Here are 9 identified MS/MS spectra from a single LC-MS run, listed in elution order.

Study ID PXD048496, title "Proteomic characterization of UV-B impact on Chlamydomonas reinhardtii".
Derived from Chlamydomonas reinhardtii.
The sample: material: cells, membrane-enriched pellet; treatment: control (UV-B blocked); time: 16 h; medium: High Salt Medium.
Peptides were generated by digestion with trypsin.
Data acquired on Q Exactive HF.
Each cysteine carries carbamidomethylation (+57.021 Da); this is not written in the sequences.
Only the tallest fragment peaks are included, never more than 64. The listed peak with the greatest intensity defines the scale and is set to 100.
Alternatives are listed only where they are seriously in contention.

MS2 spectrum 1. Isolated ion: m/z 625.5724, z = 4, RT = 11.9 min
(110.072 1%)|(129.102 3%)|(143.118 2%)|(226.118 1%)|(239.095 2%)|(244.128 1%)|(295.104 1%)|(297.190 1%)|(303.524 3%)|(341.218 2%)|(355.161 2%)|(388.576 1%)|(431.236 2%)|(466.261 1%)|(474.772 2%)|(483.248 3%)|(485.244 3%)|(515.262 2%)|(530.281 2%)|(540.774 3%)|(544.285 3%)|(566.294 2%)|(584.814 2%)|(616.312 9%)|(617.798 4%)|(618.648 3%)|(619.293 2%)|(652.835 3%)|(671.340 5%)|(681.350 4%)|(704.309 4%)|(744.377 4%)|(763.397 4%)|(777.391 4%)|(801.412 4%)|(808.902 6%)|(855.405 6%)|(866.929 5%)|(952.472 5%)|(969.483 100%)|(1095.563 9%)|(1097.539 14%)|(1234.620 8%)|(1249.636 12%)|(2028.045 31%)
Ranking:
1. VAATEPAKDAPTLHQPQQGQGQAR | fairly confident, 90%
PTMs: none
Formula: C105H171N35O36
Precursor mass error: -0.8 ppm
Backbone bonds with an ion: 8 of 23
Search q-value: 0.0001
Fragment ions:
(110.072 1%) H immonium|(129.102 3%) n/a|(143.118 2%) a2|(226.118 1%) internal QP|(239.095 2%) n/a|(244.128 1%) internal KD|(295.104 1%) n/a|(297.190 1%) internal PAK|(303.524 3%) n/a|(341.218 2%) n/a|(355.161 2%) n/a|(388.576 1%) n/a|(431.236 2%) y4|(466.261 1%) n/a|(474.772 2%) n/a|(483.248 3%) n/a|(485.244 3%) y9++|(515.262 2%) n/a|(530.281 2%) n/a|(540.774 3%) n/a|(544.285 3%) n/a|(566.294 2%) n/a|(584.814 2%) n/a|(616.312 9%) y6|(617.798 4%) y11++|(618.648 3%) n/a|(619.293 2%) n/a|(652.835 3%) n/a|(671.340 5%) n/a|(681.350 4%) n/a|(704.309 4%) n/a|(744.377 4%) y7|(763.397 4%) n/a|(777.391 4%) n/a|(801.412 4%) n/a|(808.902 6%) y15++|(855.405 6%) y8-NH3|(866.929 5%) n/a|(952.472 5%) y9-NH3|(969.483 100%) y9|(1095.563 9%) n/a|(1097.539 14%) y10|(1234.620 8%) y11|(1249.636 12%) n/a|(2028.045 31%) y19

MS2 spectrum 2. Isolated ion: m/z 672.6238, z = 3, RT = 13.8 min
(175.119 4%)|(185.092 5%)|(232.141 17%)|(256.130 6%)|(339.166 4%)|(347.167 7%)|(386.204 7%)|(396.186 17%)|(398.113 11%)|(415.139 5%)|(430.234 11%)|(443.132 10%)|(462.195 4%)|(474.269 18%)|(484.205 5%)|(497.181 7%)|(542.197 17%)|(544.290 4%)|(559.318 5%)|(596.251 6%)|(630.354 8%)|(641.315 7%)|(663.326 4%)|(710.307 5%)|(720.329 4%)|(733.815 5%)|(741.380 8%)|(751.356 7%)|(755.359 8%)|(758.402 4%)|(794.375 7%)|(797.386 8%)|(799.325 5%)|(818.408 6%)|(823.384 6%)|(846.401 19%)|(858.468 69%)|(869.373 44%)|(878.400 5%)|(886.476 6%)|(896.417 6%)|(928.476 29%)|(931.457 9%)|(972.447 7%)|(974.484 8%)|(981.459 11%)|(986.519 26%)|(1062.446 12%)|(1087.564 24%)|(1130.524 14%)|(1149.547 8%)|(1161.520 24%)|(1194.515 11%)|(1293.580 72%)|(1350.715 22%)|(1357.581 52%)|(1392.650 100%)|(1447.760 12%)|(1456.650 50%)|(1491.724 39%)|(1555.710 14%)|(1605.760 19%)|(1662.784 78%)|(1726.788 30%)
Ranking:
1. ECGNVVYTNVM[Oxidation]RDDDGR | confident, 99%
PTMs: oxidation on M11
Formula: C79H126N26O32S2
Precursor mass error: +1.1 ppm
Backbone bonds with an ion: 10 of 16
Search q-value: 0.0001
Fragment ions:
(175.119 4%) y1|(185.092 5%) n/a|(232.141 17%) y2|(256.130 6%) n/a|(339.166 4%) n/a|(347.167 7%) y3|(386.204 7%) n/a|(396.186 17%) n/a|(398.113 11%) n/a|(415.139 5%) n/a|(430.234 11%) n/a|(443.132 10%) b4-H2O|(462.195 4%) y4|(474.269 18%) n/a|(484.205 5%) n/a|(497.181 7%) n/a|(542.197 17%) n/a|(544.290 4%) n/a|(559.318 5%) n/a|(596.251 6%) n/a|(630.354 8%) n/a|(641.315 7%) n/a|(663.326 4%) n/a|(710.307 5%) n/a|(720.329 4%) b12++|(733.815 5%) n/a|(741.380 8%) n/a|(751.356 7%) n/a|(755.359 8%) n/a|(758.402 4%) n/a|(794.375 7%) n/a|(797.386 8%) n/a|(799.325 5%) n/a|(818.408 6%) n/a|(823.384 6%) n/a|(846.401 19%) n/a|(858.468 69%) n/a|(869.373 44%) n/a|(878.400 5%) n/a|(886.476 6%) n/a|(896.417 6%) n/a|(928.476 29%) n/a|(931.457 9%) n/a|(972.447 7%) n/a|(974.484 8%) n/a|(981.459 11%) n/a|(986.519 26%) n/a|(1062.446 12%) n/a|(1087.564 24%) n/a|(1130.524 14%) y10-CH4SO|(1149.547 8%) n/a|(1161.520 24%) n/a|(1194.515 11%) y10|(1293.580 72%) y11-CH4SO|(1350.715 22%) n/a|(1357.581 52%) y11|(1392.650 100%) y12-CH4SO|(1447.760 12%) n/a|(1456.650 50%) y12|(1491.724 39%) y13-CH4SO|(1555.710 14%) y13|(1605.760 19%) y14-CH4SO|(1662.784 78%) y15-CH4SO|(1726.788 30%) y15

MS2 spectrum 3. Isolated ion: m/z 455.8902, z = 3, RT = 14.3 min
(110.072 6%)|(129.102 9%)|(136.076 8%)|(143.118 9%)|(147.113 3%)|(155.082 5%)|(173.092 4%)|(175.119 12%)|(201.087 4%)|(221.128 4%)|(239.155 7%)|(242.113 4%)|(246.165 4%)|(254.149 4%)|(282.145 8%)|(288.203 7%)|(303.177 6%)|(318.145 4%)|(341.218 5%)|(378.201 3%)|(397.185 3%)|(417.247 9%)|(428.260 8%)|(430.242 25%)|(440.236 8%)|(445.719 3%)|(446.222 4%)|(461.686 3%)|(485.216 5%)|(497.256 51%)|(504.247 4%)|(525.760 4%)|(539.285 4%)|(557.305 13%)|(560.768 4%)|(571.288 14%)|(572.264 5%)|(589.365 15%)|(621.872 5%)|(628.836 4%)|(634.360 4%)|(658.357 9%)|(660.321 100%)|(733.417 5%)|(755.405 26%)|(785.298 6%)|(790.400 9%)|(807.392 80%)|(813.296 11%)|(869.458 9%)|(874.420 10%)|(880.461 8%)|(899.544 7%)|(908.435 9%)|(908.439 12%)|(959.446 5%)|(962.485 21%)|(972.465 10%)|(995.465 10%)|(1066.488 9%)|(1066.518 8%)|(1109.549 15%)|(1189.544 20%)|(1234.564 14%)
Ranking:
1. EAVASTFYGHAGR | confident, 99%
PTMs: none
Formula: C60H88N18O19
Precursor mass error: +1.1 ppm
Backbone bonds with an ion: 10 of 12
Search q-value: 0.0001
Fragment ions:
(110.072 6%) H immonium|(129.102 9%) n/a|(136.076 8%) Y immonium|(143.118 9%) n/a|(147.113 3%) n/a|(155.082 5%) n/a|(173.092 4%) a2|(175.119 12%) y1|(201.087 4%) b2|(221.128 4%) n/a|(239.155 7%) n/a|(242.113 4%) n/a|(246.165 4%) n/a|(254.149 4%) n/a|(282.145 8%) b3-H2O|(288.203 7%) n/a|(303.177 6%) y3|(318.145 4%) n/a|(341.218 5%) n/a|(378.201 3%) n/a|(397.185 3%) n/a|(417.247 9%) n/a|(428.260 8%) n/a|(430.242 25%) n/a|(440.236 8%) y4|(445.719 3%) y8-H2O++|(446.222 4%) n/a|(461.686 3%) n/a|(485.216 5%) n/a|(497.256 51%) y5|(504.247 4%) n/a|(525.760 4%) n/a|(539.285 4%) n/a|(557.305 13%) n/a|(560.768 4%) n/a|(571.288 14%) n/a|(572.264 5%) n/a|(589.365 15%) n/a|(621.872 5%) n/a|(628.836 4%) n/a|(634.360 4%) n/a|(658.357 9%) n/a|(660.321 100%) y6|(733.417 5%) n/a|(755.405 26%) n/a|(785.298 6%) n/a|(790.400 9%) n/a|(807.392 80%) y7|(813.296 11%) n/a|(869.458 9%) n/a|(874.420 10%) n/a|(880.461 8%) n/a|(899.544 7%) n/a|(908.435 9%) n/a|(908.439 12%) y8|(959.446 5%) n/a|(962.485 21%) n/a|(972.465 10%) n/a|(995.465 10%) y9|(1066.488 9%) n/a|(1066.518 8%) y10|(1109.549 15%) n/a|(1189.544 20%) n/a|(1234.564 14%) n/a

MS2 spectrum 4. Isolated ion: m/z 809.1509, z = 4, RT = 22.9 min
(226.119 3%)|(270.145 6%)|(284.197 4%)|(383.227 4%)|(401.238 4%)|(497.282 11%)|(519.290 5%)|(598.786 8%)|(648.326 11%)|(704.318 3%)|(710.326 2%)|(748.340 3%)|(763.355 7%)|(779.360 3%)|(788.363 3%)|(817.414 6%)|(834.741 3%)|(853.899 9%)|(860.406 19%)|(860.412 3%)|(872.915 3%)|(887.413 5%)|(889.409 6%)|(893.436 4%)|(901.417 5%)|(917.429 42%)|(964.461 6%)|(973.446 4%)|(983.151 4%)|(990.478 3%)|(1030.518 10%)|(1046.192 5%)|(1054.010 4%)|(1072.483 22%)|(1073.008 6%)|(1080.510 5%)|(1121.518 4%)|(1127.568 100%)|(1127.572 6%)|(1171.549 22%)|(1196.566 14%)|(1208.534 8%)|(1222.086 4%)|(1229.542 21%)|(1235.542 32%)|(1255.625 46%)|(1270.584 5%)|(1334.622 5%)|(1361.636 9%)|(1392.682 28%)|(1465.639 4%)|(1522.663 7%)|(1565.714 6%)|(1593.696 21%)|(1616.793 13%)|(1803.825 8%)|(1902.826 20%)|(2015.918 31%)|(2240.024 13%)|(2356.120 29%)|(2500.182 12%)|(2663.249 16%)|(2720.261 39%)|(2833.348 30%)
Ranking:
1. VSTLIGYGSPNKADSHDVHGAPLGPDETAATR | confident, 99%
PTMs: none
Formula: C138H217N41O49
Precursor mass error: -0.1 ppm
Backbone bonds with an ion: 17 of 31
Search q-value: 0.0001
Fragment ions:
(226.119 3%) internal GAP|(270.145 6%) b3-H2O|(284.197 4%) internal LIG|(383.227 4%) b4-H2O|(401.238 4%) b4|(497.282 11%) n/a|(519.290 5%) y5|(598.786 8%) n/a|(648.326 11%) y6|(704.318 3%) n/a|(710.326 2%) n/a|(748.340 3%) n/a|(763.355 7%) y7|(779.360 3%) n/a|(788.363 3%) n/a|(817.414 6%) n/a|(834.741 3%) n/a|(853.899 9%) n/a|(860.406 19%) n/a|(860.412 3%) y8|(872.915 3%) n/a|(887.413 5%) n/a|(889.409 6%) n/a|(893.436 4%) n/a|(901.417 5%) n/a|(917.429 42%) y9|(964.461 6%) n/a|(973.446 4%) y19++|(983.151 4%) n/a|(990.478 3%) n/a|(1030.518 10%) y10|(1046.192 5%) n/a|(1054.010 4%) b21++|(1072.483 22%) n/a|(1073.008 6%) y21++|(1080.510 5%) n/a|(1121.518 4%) y22-NH3++|(1127.568 100%) y11|(1127.572 6%) n/a|(1171.549 22%) n/a|(1196.566 14%) n/a|(1208.534 8%) n/a|(1222.086 4%) y24++|(1229.542 21%) n/a|(1235.542 32%) n/a|(1255.625 46%) y13|(1270.584 5%) n/a|(1334.622 5%) n/a|(1361.636 9%) n/a|(1392.682 28%) y14|(1465.639 4%) n/a|(1522.663 7%) n/a|(1565.714 6%) n/a|(1593.696 21%) n/a|(1616.793 13%) n/a|(1803.825 8%) n/a|(1902.826 20%) n/a|(2015.918 31%) n/a|(2240.024 13%) n/a|(2356.120 29%) y23|(2500.182 12%) y25|(2663.249 16%) y26|(2720.261 39%) y27|(2833.348 30%) y28

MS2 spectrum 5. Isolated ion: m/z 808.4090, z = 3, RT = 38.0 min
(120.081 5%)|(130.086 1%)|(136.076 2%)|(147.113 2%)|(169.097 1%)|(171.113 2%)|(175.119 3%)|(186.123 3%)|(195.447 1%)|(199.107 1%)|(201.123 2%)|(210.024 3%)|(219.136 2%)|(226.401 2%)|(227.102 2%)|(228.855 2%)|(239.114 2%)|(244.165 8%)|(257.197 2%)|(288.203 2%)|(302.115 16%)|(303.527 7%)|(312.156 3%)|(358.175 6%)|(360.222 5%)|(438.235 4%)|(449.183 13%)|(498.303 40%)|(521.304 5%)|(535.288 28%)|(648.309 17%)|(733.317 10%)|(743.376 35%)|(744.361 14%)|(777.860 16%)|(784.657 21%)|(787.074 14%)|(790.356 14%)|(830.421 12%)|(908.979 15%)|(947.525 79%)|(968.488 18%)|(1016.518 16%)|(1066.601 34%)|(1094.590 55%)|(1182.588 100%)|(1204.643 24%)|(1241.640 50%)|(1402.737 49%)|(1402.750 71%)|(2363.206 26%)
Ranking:
1. DILRPPPTGFM[Oxidation]PENVAHPYQK | fairly confident, 90%
PTMs: oxidation on M11
Formula: C110H167N29O31S
Precursor mass error: -2.1 ppm
Backbone bonds with an ion: 8 of 20
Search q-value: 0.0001
Fragment ions:
(120.081 5%) F immonium|(130.086 1%) y1-NH3|(136.076 2%) Y immonium|(147.113 2%) y1|(169.097 1%) n/a|(171.113 2%) internal VA|(175.119 3%) n/a|(186.123 3%) n/a|(195.447 1%) n/a|(199.107 1%) internal PT|(201.123 2%) a2|(210.024 3%) n/a|(219.136 2%) n/a|(226.401 2%) n/a|(227.102 2%) internal PE|(228.855 2%) n/a|(239.114 2%) n/a|(244.165 8%) n/a|(257.197 2%) n/a|(288.203 2%) n/a|(302.115 16%) n/a|(303.527 7%) n/a|(312.156 3%) n/a|(358.175 6%) n/a|(360.222 5%) n/a|(438.235 4%) y3|(449.183 13%) internal GFM[Oxidation]P|(498.303 40%) b4|(521.304 5%) n/a|(535.288 28%) y4|(648.309 17%) internal PENVAH|(733.317 10%) n/a|(743.376 35%) y6|(744.361 14%) n/a|(777.860 16%) n/a|(784.657 21%) n/a|(787.074 14%) parent-CH4SO+++|(790.356 14%) n/a|(830.421 12%) n/a|(908.979 15%) n/a|(947.525 79%) b9|(968.488 18%) n/a|(1016.518 16%) n/a|(1066.601 34%) a10|(1094.590 55%) b10|(1182.588 100%) y10|(1204.643 24%) n/a|(1241.640 50%) b11|(1402.737 49%) n/a|(1402.750 71%) n/a|(2363.206 26%) n/a

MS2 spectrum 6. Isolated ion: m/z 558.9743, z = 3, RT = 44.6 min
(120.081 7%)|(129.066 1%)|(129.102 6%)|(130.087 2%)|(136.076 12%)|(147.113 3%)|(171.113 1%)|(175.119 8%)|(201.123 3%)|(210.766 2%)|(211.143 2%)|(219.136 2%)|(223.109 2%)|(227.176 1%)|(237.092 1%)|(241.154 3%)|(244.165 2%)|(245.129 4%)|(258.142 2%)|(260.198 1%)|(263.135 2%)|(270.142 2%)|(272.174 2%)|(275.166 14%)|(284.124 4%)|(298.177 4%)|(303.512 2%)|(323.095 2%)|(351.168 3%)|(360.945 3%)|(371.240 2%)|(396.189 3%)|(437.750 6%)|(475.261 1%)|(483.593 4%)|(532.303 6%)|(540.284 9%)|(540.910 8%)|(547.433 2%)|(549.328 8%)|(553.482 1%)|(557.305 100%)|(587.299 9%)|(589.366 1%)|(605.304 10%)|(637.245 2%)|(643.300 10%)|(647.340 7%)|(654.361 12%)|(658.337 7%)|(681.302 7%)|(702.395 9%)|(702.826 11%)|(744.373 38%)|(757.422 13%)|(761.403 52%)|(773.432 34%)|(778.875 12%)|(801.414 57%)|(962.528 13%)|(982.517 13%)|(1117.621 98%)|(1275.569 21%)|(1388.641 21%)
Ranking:
1. RLATDPFLPDAFRR | fairly confident, 90%
PTMs: none
Formula: C76H119N23O20
Precursor mass error: +0.5 ppm
Backbone bonds with an ion: 6 of 13
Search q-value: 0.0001
Fragment ions:
(120.081 7%) F immonium|(129.066 1%) n/a|(129.102 6%) n/a|(130.087 2%) n/a|(136.076 12%) n/a|(147.113 3%) n/a|(171.113 1%) n/a|(175.119 8%) y1|(201.123 3%) n/a|(210.766 2%) n/a|(211.143 2%) internal LP|(219.136 2%) n/a|(223.109 2%) n/a|(227.176 1%) n/a|(237.092 1%) n/a|(241.154 3%) n/a|(244.165 2%) n/a|(245.129 4%) internal PF|(258.142 2%) n/a|(260.198 1%) n/a|(263.135 2%) n/a|(270.142 2%) n/a|(272.174 2%) n/a|(275.166 14%) y4++|(284.124 4%) internal PDA|(298.177 4%) n/a|(303.512 2%) n/a|(323.095 2%) n/a|(351.168 3%) n/a|(360.945 3%) n/a|(371.240 2%) n/a|(396.189 3%) n/a|(437.750 6%) y7++|(475.261 1%) n/a|(483.593 4%) n/a|(532.303 6%) y4-NH3|(540.284 9%) b5-NH3|(540.910 8%) n/a|(547.433 2%) n/a|(549.328 8%) y4|(553.482 1%) n/a|(557.305 100%) b5|(587.299 9%) n/a|(589.366 1%) n/a|(605.304 10%) n/a|(637.245 2%) n/a|(643.300 10%) n/a|(647.340 7%) n/a|(654.361 12%) b6|(658.337 7%) n/a|(681.302 7%) n/a|(702.395 9%) n/a|(702.826 11%) n/a|(744.373 38%) y6-NH3|(757.422 13%) n/a|(761.403 52%) y6|(773.432 34%) a7|(778.875 12%) n/a|(801.414 57%) b7|(962.528 13%) n/a|(982.517 13%) n/a|(1117.621 98%) n/a|(1275.569 21%) n/a|(1388.641 21%) n/a

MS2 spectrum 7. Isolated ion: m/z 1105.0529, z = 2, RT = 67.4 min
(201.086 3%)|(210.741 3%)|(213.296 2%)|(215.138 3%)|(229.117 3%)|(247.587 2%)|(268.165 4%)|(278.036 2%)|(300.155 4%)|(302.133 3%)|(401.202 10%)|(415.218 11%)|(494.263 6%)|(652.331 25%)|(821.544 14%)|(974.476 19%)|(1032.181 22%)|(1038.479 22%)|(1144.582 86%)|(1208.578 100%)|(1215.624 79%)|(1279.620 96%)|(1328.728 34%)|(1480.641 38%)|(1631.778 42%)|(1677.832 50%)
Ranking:
1. ITAEVESSIAGLEQESASM[Oxidation]LK | fairly confident, 90%
PTMs: oxidation on M19
Formula: C92H157N23O37S
Precursor mass error: +3.7 ppm
Backbone bonds with an ion: 7 of 20
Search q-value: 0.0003
Fragment ions:
(201.086 3%) internal AE|(210.741 3%) n/a|(213.296 2%) n/a|(215.138 3%) b2|(229.117 3%) internal EV|(247.587 2%) n/a|(268.165 4%) b3-H2O|(278.036 2%) n/a|(300.155 4%) internal AEV|(302.133 3%) internal TAE|(401.202 10%) internal TAEV|(415.218 11%) b4|(494.263 6%) y4|(652.331 25%) y6|(821.544 14%) n/a|(974.476 19%) y9-CH4SO|(1032.181 22%) n/a|(1038.479 22%) y9|(1144.582 86%) y11-CH4SO|(1208.578 100%) y11|(1215.624 79%) y12-CH4SO|(1279.620 96%) y12|(1328.728 34%) n/a|(1480.641 38%) n/a|(1631.778 42%) n/a|(1677.832 50%) n/a

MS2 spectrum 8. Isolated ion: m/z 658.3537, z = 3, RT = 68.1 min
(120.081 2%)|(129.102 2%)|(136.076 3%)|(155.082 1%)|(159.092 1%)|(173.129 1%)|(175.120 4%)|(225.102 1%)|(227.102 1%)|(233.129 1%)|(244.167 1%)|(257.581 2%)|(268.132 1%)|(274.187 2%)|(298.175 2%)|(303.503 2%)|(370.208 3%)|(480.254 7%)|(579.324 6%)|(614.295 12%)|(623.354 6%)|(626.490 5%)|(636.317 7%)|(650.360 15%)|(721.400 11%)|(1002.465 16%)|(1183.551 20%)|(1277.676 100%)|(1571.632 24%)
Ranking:
1. LQQIQAAEAAEVAAVYAAR | fairly confident, 90%
PTMs: none
Formula: C86H141N25O28
Precursor mass error: +0.8 ppm
Backbone bonds with an ion: 6 of 18
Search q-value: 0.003
Fragment ions:
(120.081 2%) n/a|(129.102 2%) n/a|(136.076 3%) Y immonium|(155.082 1%) n/a|(159.092 1%) n/a|(173.129 1%) n/a|(175.120 4%) y1|(225.102 1%) n/a|(227.102 1%) n/a|(233.129 1%) n/a|(244.167 1%) n/a|(257.581 2%) n/a|(268.132 1%) n/a|(274.187 2%) n/a|(298.175 2%) n/a|(303.503 2%) n/a|(370.208 3%) b3|(480.254 7%) y4|(579.324 6%) y5|(614.295 12%) n/a|(623.354 6%) n/a|(626.490 5%) n/a|(636.317 7%) n/a|(650.360 15%) y6|(721.400 11%) y7|(1002.465 16%) n/a|(1183.551 20%) n/a|(1277.676 100%) n/a|(1571.632 24%) n/a

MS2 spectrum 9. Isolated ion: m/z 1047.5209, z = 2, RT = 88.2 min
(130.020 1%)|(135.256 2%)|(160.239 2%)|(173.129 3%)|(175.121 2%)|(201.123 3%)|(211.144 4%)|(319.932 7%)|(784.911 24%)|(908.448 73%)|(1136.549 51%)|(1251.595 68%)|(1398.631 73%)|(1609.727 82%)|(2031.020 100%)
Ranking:
1. TVTPSPLFDEVAESEGFIR | fairly confident, 90%
PTMs: none
Formula: C94H144N22O32
Precursor mass error: -2.1 ppm
Backbone bonds with an ion: 6 of 18
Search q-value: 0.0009
Fragment ions:
(130.020 1%) n/a|(135.256 2%) n/a|(160.239 2%) n/a|(173.129 3%) a2|(175.121 2%) y1|(201.123 3%) b2|(211.144 4%) internal PL|(319.932 7%) n/a|(784.911 24%) n/a|(908.448 73%) y8|(1136.549 51%) y10|(1251.595 68%) y11|(1398.631 73%) y12|(1609.727 82%) n/a|(2031.020 100%) n/a